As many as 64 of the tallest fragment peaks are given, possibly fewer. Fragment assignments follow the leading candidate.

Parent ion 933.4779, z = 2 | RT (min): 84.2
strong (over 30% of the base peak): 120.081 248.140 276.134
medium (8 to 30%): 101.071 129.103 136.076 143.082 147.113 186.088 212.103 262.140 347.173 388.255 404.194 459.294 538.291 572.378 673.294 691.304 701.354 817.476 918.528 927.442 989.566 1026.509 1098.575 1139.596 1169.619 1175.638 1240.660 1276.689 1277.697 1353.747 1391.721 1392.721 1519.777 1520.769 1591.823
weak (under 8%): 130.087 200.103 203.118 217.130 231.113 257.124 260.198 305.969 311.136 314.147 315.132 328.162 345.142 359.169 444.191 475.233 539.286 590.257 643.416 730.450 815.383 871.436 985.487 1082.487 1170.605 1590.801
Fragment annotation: [(147.11, "y1 +K"), (260.20, "y2 +L"), (388.26, "y4 +GA"), (459.29, "y5 +A"), (572.38, "y6 +L"), (643.42, "y7 +A"), (730.45, "y8 +S"), (817.48, "y9 +S"), (918.53, "y10 +T"), (989.57, "y11 +A"), (1175.64, "y12 +W"), (1276.69, "y13 +T"), (1391.72, "y14 +D"), (1519.78, "y16 +GA"), (1590.80, "y17 +A"), (276.13, "b2 +[Carbamidomethyl]-AF"), (347.17, "b3 +A"), (404.19, "b4 +G"), (475.23, "b5 +A"), (590.26, "b6 +D"), (691.30, "b7 +T"), (129.10, "y1-18"), (130.09, "y1-17"), (673.29, "b7-18"), (101.07, "a1"), (248.14, "a2"), (200.10, "int. AGA"), (315.13, "int. AGAD"), (345.14, "int. GADT"), (120.08, "F immonium"), (1277.70, "y13 iso1"), (1392.72, "y14 iso1"), (1520.77, "y16 iso1")]
Interpretation: [Carbamidomethyl]-AFAGADTWATSSALAGALK (70%)

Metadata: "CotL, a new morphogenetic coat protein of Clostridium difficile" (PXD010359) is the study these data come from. Species sampled: Clostridioides difficile 630. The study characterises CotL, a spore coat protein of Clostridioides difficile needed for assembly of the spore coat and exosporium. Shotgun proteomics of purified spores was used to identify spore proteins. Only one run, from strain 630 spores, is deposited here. The sample: strain: 630; material: spores; extract: total spore proteins, urea 8 M. Protease for the digest: trypsin. MS/MS on Q Exactive HF, fragmentation by HCD.